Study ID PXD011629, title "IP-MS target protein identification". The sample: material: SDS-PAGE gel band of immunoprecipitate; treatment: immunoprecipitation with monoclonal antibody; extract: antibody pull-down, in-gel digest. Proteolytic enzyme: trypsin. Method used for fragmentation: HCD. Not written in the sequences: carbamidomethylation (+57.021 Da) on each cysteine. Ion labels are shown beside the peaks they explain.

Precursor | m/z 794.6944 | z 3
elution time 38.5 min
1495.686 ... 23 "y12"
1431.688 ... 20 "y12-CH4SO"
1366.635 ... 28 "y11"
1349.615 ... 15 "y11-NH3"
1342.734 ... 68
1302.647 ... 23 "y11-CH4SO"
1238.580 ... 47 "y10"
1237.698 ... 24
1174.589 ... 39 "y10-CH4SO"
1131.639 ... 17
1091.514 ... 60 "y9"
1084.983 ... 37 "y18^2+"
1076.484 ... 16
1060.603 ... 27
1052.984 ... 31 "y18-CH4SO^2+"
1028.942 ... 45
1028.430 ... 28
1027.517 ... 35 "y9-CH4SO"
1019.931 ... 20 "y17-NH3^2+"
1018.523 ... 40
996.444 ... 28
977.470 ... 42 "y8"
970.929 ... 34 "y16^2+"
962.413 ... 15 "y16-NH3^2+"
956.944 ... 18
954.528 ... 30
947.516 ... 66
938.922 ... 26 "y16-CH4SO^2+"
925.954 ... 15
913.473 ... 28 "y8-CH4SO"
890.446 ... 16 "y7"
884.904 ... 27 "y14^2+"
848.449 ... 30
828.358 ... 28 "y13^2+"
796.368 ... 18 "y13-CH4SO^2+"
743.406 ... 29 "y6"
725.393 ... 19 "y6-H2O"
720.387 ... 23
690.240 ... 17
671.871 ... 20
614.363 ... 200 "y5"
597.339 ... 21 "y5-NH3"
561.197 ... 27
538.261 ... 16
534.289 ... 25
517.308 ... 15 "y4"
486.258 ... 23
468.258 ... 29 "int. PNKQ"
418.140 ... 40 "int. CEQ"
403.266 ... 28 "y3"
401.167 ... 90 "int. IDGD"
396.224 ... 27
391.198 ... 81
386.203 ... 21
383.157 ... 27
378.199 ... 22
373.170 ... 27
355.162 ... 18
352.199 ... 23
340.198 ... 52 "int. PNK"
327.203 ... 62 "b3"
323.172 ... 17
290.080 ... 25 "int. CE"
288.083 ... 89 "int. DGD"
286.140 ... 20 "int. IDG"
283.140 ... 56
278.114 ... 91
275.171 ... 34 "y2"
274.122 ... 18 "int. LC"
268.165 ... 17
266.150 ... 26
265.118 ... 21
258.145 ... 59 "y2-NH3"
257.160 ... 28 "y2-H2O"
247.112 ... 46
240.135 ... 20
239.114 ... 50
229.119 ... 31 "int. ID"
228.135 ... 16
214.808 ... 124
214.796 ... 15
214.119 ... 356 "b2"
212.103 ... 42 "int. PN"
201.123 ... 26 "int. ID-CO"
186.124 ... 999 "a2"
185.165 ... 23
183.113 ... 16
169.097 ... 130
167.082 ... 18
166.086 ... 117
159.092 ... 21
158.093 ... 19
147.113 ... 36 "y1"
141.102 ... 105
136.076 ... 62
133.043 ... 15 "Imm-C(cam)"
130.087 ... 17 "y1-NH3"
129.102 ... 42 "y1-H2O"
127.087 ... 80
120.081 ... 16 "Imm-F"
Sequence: NVIDGDLCEQFNSM[Oxidation]EPNKQK (0.99)
Mods: oxidation on M14 | Precursor mass error: -0.6 ppm | Matched intensity: 61% | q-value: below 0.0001 | Protein match: Splicing factor 3B subunit 3 (SF3B3, Q15393) | Location: 1172-1191 | Measured neutral mass: 2381.061 Da | Stretches of unproven order: N1-V2, G5-D6
Further peaks fit a co-eluting peptide: VM[Oxidation]PNAIVQSVGVSSGK, charge 2, m/z 794.92; its peaks: 247.112 b2; 378.199 y4; 534.289 y6; 720.387 y8; 848.449 y9; 947.516 y10; 1060.603 y11; 1131.639 y12; 1342.734 y14